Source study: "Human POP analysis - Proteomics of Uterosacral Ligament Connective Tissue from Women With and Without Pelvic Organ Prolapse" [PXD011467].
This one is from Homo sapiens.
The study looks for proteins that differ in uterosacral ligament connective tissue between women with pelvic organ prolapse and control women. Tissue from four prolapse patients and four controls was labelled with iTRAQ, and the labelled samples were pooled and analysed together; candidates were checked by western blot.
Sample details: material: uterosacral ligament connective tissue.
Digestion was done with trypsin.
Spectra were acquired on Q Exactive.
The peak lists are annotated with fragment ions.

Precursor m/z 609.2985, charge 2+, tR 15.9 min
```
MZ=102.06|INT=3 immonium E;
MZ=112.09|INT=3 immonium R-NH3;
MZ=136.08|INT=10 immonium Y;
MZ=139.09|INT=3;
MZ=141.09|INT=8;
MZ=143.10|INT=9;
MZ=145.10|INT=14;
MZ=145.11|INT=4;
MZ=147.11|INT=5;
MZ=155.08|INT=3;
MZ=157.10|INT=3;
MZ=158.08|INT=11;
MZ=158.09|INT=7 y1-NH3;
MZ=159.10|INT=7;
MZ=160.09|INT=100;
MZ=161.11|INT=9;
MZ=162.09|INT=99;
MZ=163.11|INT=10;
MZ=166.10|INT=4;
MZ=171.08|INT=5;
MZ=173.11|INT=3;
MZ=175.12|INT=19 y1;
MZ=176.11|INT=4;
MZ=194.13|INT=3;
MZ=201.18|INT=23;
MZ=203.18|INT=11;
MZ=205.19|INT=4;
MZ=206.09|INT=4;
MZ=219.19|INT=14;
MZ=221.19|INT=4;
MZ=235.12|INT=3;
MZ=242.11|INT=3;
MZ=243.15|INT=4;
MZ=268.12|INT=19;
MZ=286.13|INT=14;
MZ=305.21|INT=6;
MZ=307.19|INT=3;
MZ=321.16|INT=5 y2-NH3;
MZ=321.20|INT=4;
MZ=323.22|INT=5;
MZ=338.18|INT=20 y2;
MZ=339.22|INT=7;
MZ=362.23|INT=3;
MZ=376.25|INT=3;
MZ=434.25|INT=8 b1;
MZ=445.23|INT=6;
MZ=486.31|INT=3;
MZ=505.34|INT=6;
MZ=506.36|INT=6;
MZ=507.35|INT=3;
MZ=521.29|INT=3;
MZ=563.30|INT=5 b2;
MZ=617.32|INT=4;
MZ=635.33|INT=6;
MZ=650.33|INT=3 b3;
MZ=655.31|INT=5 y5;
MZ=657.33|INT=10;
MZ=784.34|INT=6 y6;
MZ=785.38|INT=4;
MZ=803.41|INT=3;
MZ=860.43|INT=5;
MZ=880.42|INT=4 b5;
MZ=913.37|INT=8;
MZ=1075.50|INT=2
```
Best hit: [iTRAQ8plex]-Q[Deamidated]ESTEYR
Confidence: 98%
Elemental formula: C44[13C]7H80N13[15N]O20; Error: -4.4 ppm; Cleavages seen: 5 of 6; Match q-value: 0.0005; From protein: Vimentin (VIM, P08670); Residues: 314-320; Taxon: Homo sapiens; Neutral mass: 1216.582 Da